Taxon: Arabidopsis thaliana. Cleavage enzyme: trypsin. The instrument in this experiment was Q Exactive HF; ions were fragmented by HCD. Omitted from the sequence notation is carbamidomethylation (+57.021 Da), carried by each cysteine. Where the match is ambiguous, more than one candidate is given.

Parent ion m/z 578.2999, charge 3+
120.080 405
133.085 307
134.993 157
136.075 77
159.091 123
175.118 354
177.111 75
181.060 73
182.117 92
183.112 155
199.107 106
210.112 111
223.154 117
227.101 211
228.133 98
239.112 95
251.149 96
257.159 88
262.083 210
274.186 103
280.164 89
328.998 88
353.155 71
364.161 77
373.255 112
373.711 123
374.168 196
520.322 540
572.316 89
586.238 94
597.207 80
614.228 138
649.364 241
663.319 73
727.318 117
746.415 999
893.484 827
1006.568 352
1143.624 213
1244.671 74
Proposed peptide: INM[+15.9949]NTHIFPEFVVR (prob. 0.99)
Chemical formula: C79H121N21O21S; Monoisotopic mass: 1731.8767 Da; Mass error: +0.7 ppm; Cleavages seen: 11 of 13; Precursor neutral mass: 1731.878 Da; Order taken from the database: I1-N2, M3-N4
Identified fragments:
* 175.118 = y_1
* 274.186 = y_2
* 373.255 = y_3
* 520.322 = y_4
* 649.364 = y_5
* 746.415 = y_6
* 373.711 = y_6++
* 893.484 = y_7
* 1006.568 = y_8
* 1143.624 = y_9
* 572.316 = y_9++
* 1244.671 = y_10
* 228.133 = b_2
* 727.318 = b_6
* 364.161 = b_6++
* 257.159 = y_2-NH3
* 663.319 = b_6-CH4SO
* 199.107 = internal PE-CO
* 223.154 = internal HI-CO
* 227.101 = internal PE
* 239.112 = internal TH
* 251.149 = internal HI
* 262.083 = internal NM[+15.9949]
* 353.155 = internal NTH
* 374.168 = internal FPE
* 120.080 = immonium F